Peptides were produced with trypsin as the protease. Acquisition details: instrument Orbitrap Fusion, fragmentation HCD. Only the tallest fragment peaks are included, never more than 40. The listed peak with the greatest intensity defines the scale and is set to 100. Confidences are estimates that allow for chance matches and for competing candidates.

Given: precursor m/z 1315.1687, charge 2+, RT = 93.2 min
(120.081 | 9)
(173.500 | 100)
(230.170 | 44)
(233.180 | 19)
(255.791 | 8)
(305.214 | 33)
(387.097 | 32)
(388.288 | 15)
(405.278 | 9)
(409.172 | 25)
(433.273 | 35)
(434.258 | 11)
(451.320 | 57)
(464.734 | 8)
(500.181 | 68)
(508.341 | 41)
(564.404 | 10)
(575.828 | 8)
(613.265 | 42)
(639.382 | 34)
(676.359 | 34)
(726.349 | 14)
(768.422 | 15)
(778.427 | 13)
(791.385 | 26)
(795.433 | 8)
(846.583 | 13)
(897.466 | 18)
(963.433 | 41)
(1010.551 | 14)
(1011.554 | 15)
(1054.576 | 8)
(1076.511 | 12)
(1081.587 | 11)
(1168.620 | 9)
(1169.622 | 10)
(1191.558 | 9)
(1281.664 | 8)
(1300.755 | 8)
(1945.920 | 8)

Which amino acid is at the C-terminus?
Lysine (K).

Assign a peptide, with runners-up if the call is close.
1) (tmtpro)-QQDDGDLNSLASALEEMGK(tmtpro), firm, 99%

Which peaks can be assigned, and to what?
{"whole tag": 305.214, "a1": 405.278, "b1": 433.273, "y1": 451.320, "y2": 508.341, "y3": 639.382, "b3": 676.359, "y4": 768.422, "b4": 791.385, "y5": 897.466, "b6": 963.433, "y6": 1010.551, "y6 13C": 1011.554, "b7": 1076.511, "y7": 1081.587, "y8": 1168.620, "y8 13C": 1169.622}

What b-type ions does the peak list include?
b1, b3, b4, b6 and b7.

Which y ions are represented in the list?
y1, y2, y3, y4, y5, y6, y7 and y8.

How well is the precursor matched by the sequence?
The error is +1.2 ppm, given a calculated m/z of 1315.1672.